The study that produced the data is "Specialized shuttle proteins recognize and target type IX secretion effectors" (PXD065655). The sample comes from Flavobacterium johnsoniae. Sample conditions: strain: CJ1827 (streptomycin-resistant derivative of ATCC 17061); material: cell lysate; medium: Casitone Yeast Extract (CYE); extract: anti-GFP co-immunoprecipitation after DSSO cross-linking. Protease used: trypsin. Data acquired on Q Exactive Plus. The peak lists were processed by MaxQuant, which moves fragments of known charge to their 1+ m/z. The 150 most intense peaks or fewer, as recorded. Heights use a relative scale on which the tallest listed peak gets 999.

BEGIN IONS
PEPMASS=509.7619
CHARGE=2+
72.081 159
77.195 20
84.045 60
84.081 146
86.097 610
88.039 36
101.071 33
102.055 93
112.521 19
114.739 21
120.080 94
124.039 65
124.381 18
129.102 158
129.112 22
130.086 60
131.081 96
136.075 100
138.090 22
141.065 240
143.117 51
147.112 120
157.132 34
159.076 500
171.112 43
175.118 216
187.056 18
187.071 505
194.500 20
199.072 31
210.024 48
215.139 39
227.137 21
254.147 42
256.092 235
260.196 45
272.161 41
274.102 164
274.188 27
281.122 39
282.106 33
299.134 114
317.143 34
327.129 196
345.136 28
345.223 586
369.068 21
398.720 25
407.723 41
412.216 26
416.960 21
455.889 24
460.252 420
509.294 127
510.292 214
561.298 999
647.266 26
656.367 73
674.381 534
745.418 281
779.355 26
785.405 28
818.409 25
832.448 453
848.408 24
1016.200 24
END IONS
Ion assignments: 72.081 is immonium V, 84.045 is immonium E-H2O, 86.097 is immonium L/I, 102.055 is immonium E, 129.112 is immonium R, 143.117 is internal-AV-CO, 159.076 is a2, 171.112 is internal-AV, 175.118 is y1, 187.071 is b2, 215.139 is internal-LT, 254.147 is internal-SAL-H2O, 256.092 is b3-H2O, 272.161 is internal-SAL, 274.102 is b3, 274.188 is y2, 317.143 is a4, 327.129 is b4-H2O, 345.136 is b4, 345.223 is y3, 407.723 is y8-H2O^2, 460.252 is y4, 561.298 is y5, 656.367 is y6-H2O, 674.381 is y6, 745.418 is y7, 832.448 is y8
Proposed sequence: GESALTN(deam)AVR 0.99
Matched intensity: 74%
Bonds covered: 8 of 9
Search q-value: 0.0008
Source protein: Uncharacterized protein (BKM63_19670, A0A1J7C3A5)
Taxon: Flavobacterium johnsoniae
Precursor neutral mass: 1017.509 Da
Order not fixed by the main ion series: G1-E2